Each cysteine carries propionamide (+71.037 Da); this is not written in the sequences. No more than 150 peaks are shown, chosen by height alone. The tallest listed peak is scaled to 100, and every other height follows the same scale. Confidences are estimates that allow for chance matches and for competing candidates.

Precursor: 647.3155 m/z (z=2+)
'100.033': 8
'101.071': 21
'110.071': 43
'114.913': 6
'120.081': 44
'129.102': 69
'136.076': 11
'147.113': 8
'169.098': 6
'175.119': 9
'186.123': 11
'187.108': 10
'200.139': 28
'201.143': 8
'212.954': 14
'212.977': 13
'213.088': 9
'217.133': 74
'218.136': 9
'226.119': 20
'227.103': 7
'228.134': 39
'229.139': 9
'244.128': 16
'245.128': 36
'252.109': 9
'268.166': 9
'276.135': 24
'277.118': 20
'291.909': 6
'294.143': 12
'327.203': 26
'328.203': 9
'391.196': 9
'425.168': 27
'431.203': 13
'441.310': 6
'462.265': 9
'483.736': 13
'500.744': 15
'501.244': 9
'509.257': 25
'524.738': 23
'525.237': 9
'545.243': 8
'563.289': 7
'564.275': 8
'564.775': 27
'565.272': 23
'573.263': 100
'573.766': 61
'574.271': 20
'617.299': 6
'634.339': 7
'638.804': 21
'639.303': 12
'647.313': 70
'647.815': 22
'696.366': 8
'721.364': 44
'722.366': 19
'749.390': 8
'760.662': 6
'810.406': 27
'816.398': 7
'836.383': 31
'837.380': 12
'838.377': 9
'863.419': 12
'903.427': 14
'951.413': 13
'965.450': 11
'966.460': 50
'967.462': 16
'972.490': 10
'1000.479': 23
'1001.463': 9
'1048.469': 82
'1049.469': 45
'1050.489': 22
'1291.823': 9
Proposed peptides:
#1 KDFSSALNHQF - 99%
Modifications: none; Elemental formula: C58H84N16O18; Calculated mass: 1292.6149 Da; Precursor mass error: +1.2 ppm; Matched intensity: 32%; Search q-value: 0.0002; Organism: Bos taurus; Specificity: one end was not made by the enzyme
Fragment assignments:
101.071 → immonium Q
110.071 → immonium H
120.081 → immonium F
226.119 → b2-H2O
227.103 → b2-NH3
244.128 → b2
276.135 → y2-H2O
277.118 → y2-NH3
294.143 → y2
391.196 → b3
431.203 → y3
500.744 → b9++
501.244 → b9++ isotope
545.243 → y4
564.775 → b10++
565.272 → b10++ isotope
638.804 → precursor-NH3++
639.303 → precursor-NH3++ isotope
647.313 → precursor++
647.815 → precursor++ isotope
749.390 → b7
816.398 → y7
863.419 → b8
903.427 → y8
972.490 → a9
1000.479 → b9
1050.489 → y9

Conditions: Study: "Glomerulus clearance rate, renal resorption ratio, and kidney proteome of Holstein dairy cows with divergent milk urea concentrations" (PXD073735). organism=Bos taurus. Experimental condition: strain: German Holstein; material: kidney cortex and medulla; medium: total mixed ration, 15% crude protein. For digestion, trypsin was used. Instrument of acquisition: Q Exactive HF.